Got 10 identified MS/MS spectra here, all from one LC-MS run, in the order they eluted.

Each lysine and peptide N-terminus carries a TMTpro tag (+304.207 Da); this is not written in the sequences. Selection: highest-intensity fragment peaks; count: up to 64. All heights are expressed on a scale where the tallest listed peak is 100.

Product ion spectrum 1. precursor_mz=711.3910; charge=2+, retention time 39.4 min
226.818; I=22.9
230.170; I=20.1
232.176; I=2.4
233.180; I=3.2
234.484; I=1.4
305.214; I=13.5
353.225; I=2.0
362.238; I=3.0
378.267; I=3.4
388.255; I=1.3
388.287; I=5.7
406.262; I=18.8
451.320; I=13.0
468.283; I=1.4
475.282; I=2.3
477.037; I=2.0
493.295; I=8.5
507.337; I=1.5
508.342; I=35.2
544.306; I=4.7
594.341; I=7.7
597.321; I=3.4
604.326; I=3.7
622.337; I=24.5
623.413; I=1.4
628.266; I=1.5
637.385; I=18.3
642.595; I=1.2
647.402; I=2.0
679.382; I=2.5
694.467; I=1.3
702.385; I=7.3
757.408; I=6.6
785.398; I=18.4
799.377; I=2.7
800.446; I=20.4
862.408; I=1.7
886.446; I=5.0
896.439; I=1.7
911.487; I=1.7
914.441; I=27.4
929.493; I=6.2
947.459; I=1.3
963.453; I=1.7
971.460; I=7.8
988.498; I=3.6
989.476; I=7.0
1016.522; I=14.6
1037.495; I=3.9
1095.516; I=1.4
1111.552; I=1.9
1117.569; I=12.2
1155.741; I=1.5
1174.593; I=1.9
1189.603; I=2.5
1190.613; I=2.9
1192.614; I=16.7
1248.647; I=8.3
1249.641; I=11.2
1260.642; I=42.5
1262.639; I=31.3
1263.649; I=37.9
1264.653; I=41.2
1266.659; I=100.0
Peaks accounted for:
- y_1, 451.320
- y_2, 508.342
- y_3, 637.385
- y_4, 800.446
- y_5, 929.493
- y_6, 1016.522
- b_1, 406.262
- b_2, 493.295
- b_3, 622.337
- b_4, 785.398
- b_5, 914.441
- b_6, 971.460
- y_5-H2O, 911.487
- b_2-H2O, 475.282
- b_3-H2O, 604.326
- b_5-H2O, 896.439
- a_1, 378.267
- a_3, 594.341
- a_4, 757.408
- a_5, 886.446
- p-H2O++, 702.385
- cleaved tag, 305.214
Top candidate: TSEYEGK
Confidence: very strong, 99%
Other possibilities: -
Modified residues: only the fixed ones; Error: -1.4 ppm; Cleavages seen: 6 of 6; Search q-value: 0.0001; Protein: Methyl-accepting chemotaxis protein (mcpA, Q6MJE7)

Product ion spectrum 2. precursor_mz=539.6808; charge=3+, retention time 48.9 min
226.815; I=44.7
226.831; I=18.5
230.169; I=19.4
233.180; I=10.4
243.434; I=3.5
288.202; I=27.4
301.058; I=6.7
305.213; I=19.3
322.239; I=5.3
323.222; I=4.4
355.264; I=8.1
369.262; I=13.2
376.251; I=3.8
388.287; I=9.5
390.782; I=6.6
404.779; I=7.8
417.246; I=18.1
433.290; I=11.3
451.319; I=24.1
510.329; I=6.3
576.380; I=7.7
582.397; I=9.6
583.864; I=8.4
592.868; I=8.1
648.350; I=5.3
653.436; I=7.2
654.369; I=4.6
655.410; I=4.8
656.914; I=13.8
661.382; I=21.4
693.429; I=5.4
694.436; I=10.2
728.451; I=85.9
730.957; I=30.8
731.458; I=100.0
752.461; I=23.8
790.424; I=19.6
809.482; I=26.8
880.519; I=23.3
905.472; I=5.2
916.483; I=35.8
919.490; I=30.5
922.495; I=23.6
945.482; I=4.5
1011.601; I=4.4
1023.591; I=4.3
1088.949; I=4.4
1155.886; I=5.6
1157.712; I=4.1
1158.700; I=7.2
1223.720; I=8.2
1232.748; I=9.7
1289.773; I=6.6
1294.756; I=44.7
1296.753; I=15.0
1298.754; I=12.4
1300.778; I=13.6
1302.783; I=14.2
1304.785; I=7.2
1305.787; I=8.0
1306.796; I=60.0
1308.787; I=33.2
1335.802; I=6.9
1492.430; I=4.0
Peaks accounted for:
- y_1, 451.319
- y_3, 655.410
- y_4, 752.461
- y_5, 809.482
- y_6, 880.519
- b_1++, 369.262
- b_2++, 404.779
- b_3++, 433.290
- b_5++, 510.329
- b_6++, 583.864
- cleaved tag, 305.213
Top candidate: KAGPGFK
Confidence: strong, 90%
Other possibilities: -
Modified residues: only the fixed ones; Error: -1.6 ppm; Cleavages seen: 6 of 6; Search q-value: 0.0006; Protein: Glutathionylspermidine synthase pre-ATP-grasp-like domain-containing protein (Bd3526, Q6MHL5)

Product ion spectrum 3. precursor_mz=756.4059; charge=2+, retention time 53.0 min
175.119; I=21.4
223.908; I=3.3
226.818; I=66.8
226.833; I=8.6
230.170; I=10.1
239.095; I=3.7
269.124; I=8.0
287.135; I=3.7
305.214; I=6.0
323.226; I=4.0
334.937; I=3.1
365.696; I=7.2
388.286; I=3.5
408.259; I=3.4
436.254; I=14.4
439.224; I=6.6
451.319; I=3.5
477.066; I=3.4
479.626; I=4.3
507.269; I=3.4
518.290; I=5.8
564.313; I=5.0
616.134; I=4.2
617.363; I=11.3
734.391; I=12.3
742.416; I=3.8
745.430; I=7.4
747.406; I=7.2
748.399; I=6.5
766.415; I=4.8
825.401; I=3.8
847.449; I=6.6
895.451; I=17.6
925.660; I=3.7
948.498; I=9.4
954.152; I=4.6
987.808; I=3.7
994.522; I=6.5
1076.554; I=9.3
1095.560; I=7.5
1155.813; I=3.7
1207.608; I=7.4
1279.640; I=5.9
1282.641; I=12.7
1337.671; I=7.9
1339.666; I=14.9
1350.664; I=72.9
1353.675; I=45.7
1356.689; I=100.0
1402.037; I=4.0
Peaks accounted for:
- y_1, 175.119
- y_4, 518.290
- y_5, 617.363
- y_7, 847.449
- y_8, 948.498
- y_9, 1076.554
- b_1, 436.254
- b_2, 564.313
- b_4, 766.415
- b_5, 895.451
- b_6, 994.522
- b_7, 1095.560
- b_9, 1337.671
- y_2-NH3, 287.135
- b_4-H2O, 748.399
- a_1, 408.259
- p-H2O++, 747.406
- cleaved tag, 305.214
Top candidate: MQTTEVTLER
Confidence: very strong, 99%
Other possibilities: -
Modified residues: only the fixed ones; Error: -0.9 ppm; Cleavages seen: 8 of 9; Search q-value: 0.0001; Protein: Uncharacterized protein (Bd2295, Q6MKT8)

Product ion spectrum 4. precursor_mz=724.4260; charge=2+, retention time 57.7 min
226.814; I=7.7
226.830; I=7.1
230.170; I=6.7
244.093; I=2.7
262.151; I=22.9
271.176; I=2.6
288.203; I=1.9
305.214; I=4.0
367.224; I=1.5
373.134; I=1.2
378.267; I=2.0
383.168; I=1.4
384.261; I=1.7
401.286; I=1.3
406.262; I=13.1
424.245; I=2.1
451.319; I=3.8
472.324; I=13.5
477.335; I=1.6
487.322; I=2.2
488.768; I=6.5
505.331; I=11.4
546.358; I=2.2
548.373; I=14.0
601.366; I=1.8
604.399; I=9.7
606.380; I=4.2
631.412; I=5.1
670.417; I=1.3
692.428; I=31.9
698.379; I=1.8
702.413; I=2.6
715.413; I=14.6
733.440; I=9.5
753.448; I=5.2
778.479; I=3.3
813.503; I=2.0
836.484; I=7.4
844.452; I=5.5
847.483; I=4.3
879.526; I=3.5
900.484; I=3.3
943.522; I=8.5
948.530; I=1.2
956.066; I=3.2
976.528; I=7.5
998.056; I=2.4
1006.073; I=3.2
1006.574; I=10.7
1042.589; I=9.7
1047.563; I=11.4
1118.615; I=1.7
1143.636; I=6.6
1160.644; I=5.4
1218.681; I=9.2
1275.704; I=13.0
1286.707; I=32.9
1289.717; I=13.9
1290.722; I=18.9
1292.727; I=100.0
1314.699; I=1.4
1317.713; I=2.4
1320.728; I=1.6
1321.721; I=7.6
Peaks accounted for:
- y_2, 288.203
- y_3, 401.286
- y_4, 472.324
- y_5, 601.366
- y_6, 715.413
- y_7, 844.452
- y_8, 943.522
- y_9, 1042.589
- b_1, 406.262
- b_2, 505.331
- b_3, 604.399
- b_4, 733.440
- b_5, 847.483
- b_6, 976.528
- b_7, 1047.563
- b_8, 1160.644
- y_2-NH3, 271.176
- y_3-NH3, 384.261
- y_6-NH3, 698.379
- b_2-H2O, 487.322
- a_1, 378.267
- a_2, 477.335
- a_6, 948.530
- int ENE, 373.134
- cleaved tag, 305.214
Top candidate: TVVENEALIR
Confidence: very strong, 99%
Other possibilities: -
Modified residues: only the fixed ones; Error: +0.5 ppm; Cleavages seen: 8 of 9; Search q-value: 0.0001; Protein: Lon protease 2 (lon2, Q6MGP8)

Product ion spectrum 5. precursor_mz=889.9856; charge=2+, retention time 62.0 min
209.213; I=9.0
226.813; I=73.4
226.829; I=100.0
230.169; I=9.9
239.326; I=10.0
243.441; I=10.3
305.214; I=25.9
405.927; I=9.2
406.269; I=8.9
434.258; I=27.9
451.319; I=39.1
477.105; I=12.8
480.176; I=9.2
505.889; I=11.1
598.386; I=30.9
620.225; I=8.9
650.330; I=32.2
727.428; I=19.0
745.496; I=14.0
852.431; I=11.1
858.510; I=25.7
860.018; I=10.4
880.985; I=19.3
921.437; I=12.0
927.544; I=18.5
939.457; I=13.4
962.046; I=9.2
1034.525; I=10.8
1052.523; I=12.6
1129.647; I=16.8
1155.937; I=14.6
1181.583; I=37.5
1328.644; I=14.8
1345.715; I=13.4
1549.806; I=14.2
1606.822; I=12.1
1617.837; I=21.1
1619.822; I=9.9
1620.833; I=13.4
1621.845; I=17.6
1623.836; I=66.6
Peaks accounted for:
- y_1, 451.319
- y_2, 598.386
- y_3, 727.428
- y_5, 927.544
- y_7, 1129.647
- y_9, 1345.715
- b_1, 434.258
- b_3, 650.330
- b_5, 852.431
- b_6, 939.457
- b_8, 1181.583
- b_9, 1328.644
- b_6-H2O, 921.437
- b_7-H2O, 1034.525
- p-H2O++, 880.985
- cleaved tag, 305.214
Top candidate: ETDTTSLEFK
Confidence: very strong, 99%
Other possibilities: -
Modified residues: only the fixed ones; Error: -1.6 ppm; Cleavages seen: 7 of 9; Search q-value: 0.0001; Protein: Fibronectin type-III domain-containing protein (Bd1117, Q6MNW3)

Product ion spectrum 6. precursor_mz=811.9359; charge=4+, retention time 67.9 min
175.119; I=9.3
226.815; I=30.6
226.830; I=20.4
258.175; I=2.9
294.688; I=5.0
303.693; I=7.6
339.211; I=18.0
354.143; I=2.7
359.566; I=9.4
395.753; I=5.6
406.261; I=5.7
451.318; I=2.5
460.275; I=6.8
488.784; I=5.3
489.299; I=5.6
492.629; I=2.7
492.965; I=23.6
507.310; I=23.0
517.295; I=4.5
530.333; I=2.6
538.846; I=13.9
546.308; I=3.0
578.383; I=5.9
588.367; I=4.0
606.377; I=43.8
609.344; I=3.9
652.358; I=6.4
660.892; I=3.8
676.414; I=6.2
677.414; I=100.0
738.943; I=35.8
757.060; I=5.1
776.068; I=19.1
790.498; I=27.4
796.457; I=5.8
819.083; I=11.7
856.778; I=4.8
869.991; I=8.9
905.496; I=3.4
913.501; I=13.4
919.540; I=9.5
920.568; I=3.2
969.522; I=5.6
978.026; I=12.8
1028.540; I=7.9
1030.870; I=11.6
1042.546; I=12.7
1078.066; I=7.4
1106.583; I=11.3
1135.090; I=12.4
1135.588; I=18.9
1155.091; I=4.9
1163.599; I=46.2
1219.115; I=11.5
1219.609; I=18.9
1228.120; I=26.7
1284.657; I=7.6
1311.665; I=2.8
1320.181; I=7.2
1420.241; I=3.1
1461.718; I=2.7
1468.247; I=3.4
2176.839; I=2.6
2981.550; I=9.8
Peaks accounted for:
- y_1, 175.119
- y_4++, 258.175
- y_6++, 538.846
- y_6+++, 359.566
- y_10++, 738.943
- y_10+++, 492.965
- y_11++, 796.457
- y_12++, 869.991
- y_13++, 913.501
- y_13+++, 609.344
- y_14++, 978.026
- y_14+++, 652.358
- y_15++, 1042.546
- y_16++, 1078.066
- y_17++, 1106.583
- y_18++, 1135.090
- y_18+++, 757.060
- y_19++, 1163.599
- y_19+++, 776.068
- y_20++, 1228.120
- y_20+++, 819.083
- y_21++, 1284.657
- y_21+++, 856.778
- y_22++, 1320.181
- y_24++, 1420.241
- b_1, 406.261
- b_2, 507.310
- b_3, 606.377
- b_4, 677.414
- b_5, 790.498
- b_6, 919.540
- y_6-NH3++, 530.333
- y_14-NH3++, 969.522
- y_19-NH3++, 1155.091
- y_20-H2O++, 1219.115
- y_20-NH3++, 1219.609
- y_22-NH3++, 1311.665
- b_2-H2O, 489.299
- b_3-H2O, 588.367
- a_3, 578.383
- y_18++ 13C, 1135.588
Top candidate: TTVAIEGGGAEESFDATIDKEAIRR
Confidence: very strong, 99%
Other possibilities: -
Modified residues: only the fixed ones; Error: -2.7 ppm; Cleavages seen: 18 of 24; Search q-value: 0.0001; Protein: Hypothetical abductin-like protein (Bd0834, Q6MPL5)

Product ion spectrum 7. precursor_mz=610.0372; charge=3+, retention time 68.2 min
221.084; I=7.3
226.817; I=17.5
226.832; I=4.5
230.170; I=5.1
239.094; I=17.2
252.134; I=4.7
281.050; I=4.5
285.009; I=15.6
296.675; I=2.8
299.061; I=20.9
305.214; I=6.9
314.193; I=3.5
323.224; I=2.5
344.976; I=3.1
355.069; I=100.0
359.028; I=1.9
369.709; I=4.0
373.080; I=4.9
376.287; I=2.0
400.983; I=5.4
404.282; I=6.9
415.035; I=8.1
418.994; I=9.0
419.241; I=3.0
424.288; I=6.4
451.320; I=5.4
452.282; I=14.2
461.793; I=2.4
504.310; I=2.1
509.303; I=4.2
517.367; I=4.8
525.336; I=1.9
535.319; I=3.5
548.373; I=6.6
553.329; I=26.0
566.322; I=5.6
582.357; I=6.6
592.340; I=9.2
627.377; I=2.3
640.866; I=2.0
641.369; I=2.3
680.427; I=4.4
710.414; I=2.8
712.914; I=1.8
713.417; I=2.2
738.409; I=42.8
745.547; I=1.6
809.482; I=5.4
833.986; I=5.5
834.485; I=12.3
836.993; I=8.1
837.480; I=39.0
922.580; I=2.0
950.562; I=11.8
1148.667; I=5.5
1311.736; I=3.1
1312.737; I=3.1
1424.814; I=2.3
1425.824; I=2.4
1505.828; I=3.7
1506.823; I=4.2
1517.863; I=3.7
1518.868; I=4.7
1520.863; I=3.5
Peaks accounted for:
- y_1, 451.320
- y_2, 548.373
- y_5, 922.580
- y_5++, 461.793
- y_7, 1148.667
- y_8, 1311.736
- y_9, 1424.814
- y_9++, 712.914
- b_1, 404.282
- b_2, 517.367
- b_3, 680.427
- b_8++, 640.866
- y_7-NH3++, 566.322
- a_1, 376.287
- cleaved tag, 305.214
- b_8++ 13C, 641.369
- y_9++ 13C, 713.417
- y_8 13C, 1312.737
- y_9 13C, 1425.824
Top candidate: VIYPEAFRPK
Confidence: strong, 90%
Other possibilities: -
Modified residues: only the fixed ones; Error: -0.3 ppm; Cleavages seen: 6 of 9; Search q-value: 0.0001; Protein: Uncharacterized protein (Bd1448, Q6MN17)

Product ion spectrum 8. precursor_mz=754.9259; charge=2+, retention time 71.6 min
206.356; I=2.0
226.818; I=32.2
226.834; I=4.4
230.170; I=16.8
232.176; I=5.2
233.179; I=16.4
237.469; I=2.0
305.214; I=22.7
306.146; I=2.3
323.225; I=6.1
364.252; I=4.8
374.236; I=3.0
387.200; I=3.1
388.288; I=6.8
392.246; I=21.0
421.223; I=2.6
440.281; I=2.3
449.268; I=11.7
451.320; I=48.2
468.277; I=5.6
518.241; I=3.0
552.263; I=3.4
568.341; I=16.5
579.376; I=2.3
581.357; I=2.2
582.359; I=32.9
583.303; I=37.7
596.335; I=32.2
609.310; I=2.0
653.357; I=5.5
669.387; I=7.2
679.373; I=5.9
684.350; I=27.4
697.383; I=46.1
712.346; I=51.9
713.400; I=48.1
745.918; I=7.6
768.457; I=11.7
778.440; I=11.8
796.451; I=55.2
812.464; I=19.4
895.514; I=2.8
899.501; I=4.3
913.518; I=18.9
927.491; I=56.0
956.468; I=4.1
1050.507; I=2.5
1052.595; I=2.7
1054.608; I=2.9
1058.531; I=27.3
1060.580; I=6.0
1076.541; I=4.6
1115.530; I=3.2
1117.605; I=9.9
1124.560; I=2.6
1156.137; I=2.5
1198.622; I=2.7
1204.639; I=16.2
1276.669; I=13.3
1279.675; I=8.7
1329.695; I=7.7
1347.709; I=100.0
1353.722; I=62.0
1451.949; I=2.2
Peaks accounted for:
- y_1, 451.320
- y_2, 582.359
- y_3, 713.400
- y_4, 812.464
- y_5, 913.518
- y_6, 1060.580
- y_7, 1117.605
- b_1, 392.246
- b_2, 449.268
- b_3, 596.335
- b_4, 697.383
- b_5, 796.451
- b_6, 927.491
- b_7, 1058.531
- y_5-H2O, 895.514
- b_4-H2O, 679.373
- b_5-H2O, 778.440
- a_1, 364.252
- a_3, 568.341
- a_4, 669.387
- a_5, 768.457
- a_6, 899.501
- p-H2O++, 745.918
- int GFT, 306.146
- cleaved tag, 305.214
Top candidate: SGFTVMMK
Confidence: very strong, 99%
Other possibilities: -
Modified residues: only the fixed ones; Error: -1.0 ppm; Cleavages seen: 7 of 7; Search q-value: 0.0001; Protein: Uncharacterized protein (Bd3702, Q6MH56)

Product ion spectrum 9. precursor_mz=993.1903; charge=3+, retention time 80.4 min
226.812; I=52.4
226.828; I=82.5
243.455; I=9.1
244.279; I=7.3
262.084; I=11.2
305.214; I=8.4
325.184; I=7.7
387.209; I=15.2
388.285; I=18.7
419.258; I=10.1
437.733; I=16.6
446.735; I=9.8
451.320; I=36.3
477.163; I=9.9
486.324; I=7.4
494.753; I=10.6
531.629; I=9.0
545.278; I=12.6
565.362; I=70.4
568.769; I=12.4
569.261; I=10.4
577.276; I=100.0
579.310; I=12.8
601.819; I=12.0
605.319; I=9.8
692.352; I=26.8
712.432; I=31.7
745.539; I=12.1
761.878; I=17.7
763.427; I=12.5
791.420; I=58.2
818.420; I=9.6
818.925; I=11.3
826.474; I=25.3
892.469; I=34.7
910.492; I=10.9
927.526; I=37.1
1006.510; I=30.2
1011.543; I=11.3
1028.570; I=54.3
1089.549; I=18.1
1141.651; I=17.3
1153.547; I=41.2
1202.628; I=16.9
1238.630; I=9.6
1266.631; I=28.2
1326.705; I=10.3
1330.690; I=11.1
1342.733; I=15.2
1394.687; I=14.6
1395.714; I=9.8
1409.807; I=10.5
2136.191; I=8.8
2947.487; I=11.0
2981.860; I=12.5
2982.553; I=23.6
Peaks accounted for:
- y_1, 451.320
- y_2, 565.362
- y_3, 712.432
- y_4, 826.474
- y_5, 927.526
- y_6, 1028.570
- y_7, 1141.651
- y_9, 1342.733
- b_1, 419.258
- b_3, 605.319
- b_4, 692.352
- b_5, 791.420
- b_6, 892.469
- b_7, 1006.510
- b_8, 1153.547
- b_9, 1266.631
- b_10, 1394.687
- y_5-NH3, 910.492
- y_6-NH3, 1011.543
- b_8-CH4SO, 1089.549
- b_9-CH4SO, 1202.628
- b_10-CH4SO, 1330.690
- a_5, 763.427
- a_9, 1238.630
- int NM(ox), 262.084
- cleaved tag, 305.214
Top candidate: NEGSVTNM(ox)IQQLNSLTTNFNK
Confidence: very strong, 99%
Other possibilities: -
Modified residues: oxidation on M8; Error: +0.6 ppm; Cleavages seen: 17 of 20; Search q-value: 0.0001; Protein: ABC-type organic solvent resistance transport system substrate-bindin protein (Bd3803, Q6MGW6)

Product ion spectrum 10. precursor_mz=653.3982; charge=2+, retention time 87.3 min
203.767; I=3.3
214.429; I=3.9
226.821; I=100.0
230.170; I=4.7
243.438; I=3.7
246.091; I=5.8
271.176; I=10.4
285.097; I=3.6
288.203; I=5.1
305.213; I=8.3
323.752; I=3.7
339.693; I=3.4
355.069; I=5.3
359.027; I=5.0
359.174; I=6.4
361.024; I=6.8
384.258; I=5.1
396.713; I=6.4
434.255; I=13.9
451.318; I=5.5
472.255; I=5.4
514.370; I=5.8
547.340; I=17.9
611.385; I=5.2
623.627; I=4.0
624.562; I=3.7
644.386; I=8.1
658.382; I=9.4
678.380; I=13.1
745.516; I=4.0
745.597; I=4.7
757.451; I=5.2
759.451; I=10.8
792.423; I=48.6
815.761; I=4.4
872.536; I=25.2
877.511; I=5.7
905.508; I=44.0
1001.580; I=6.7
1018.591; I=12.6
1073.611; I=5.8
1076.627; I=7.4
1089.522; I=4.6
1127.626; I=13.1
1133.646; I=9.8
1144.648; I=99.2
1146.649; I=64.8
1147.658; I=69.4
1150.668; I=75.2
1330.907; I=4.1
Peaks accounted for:
- y_2, 288.203
- y_4, 514.370
- y_6, 759.451
- y_7, 872.536
- b_1, 434.255
- b_2, 547.340
- b_3, 678.380
- b_4, 792.423
- b_5, 905.508
- b_6, 1018.591
- y_2-NH3, 271.176
- y_3-NH3, 384.258
- y_5-NH3, 611.385
- a_5, 877.511
- p-H2O++, 644.386
- int LMN, 359.174
- int LMNL, 472.255
- cleaved tag, 305.213
Top candidate: ELMNLILR
Confidence: very strong, 99%
Other possibilities: -
Modified residues: only the fixed ones; Error: +0.6 ppm; Cleavages seen: 6 of 7; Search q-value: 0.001; Protein: Uncharacterized protein (Bd1184, Q6MNQ6)

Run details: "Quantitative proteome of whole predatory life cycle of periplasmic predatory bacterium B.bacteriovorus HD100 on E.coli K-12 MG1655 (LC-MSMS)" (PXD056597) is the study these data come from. In terms of species, the sample is from Bdellovibrio bacteriovorus HD100. Sample details: strain: HD100 and K-12 MG1655; material: cell pellet; genotype: wild type; medium: Ca/HEPES buffer. The peptides come from proteins digested with trypsin. Mass spectrometer used: Orbitrap Fusion Lumos.